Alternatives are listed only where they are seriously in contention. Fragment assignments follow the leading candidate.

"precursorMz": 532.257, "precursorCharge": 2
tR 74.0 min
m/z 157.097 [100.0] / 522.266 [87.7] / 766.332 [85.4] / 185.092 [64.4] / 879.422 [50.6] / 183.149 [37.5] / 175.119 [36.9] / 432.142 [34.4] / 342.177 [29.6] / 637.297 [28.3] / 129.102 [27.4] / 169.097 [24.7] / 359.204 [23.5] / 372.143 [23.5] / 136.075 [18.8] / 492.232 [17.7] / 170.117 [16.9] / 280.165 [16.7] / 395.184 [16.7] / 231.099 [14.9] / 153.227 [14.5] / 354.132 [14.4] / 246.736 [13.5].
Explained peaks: 175.12 -> y1; 359.20 -> y3; 522.27 -> y4; 637.30 -> y5; 766.33 -> y6; 879.42 -> y7; 185.09 -> b2; 342.18 -> y3-NH3; 280.17 -> b3-H2O; 157.10 -> a2; 136.08 -> Imm-Y
Call: SPLEDYPSR - very high
Mods: none; Theoretical neutral mass: 1062.4982 Da; Matched intensity: 68%; Bonds covered: 6 of 8; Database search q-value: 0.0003; Protein: Amidase, putative (AFUA_5G10490, Q4WV20); Precursor neutral mass: 1062.499 Da; Cleavage: one end was not made by the enzyme; Residues whose order the peaks leave open: S1-P2, P7-S8

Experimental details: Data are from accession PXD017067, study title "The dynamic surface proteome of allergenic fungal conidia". The study profiles surface-exposed and secreted proteins of allergenic fungal conidia by trypsin shaving, comparing the Aspergillus fumigatus surface proteome across growth temperatures and germination stages, and extends the comparison to Alternaria alternata, Penicillium rubens and Cladosporium herbarum. Recorded for this sample: strain: CEA10; material: resting conidia. For digestion, trypsin was used. The instrument used was Q Exactive.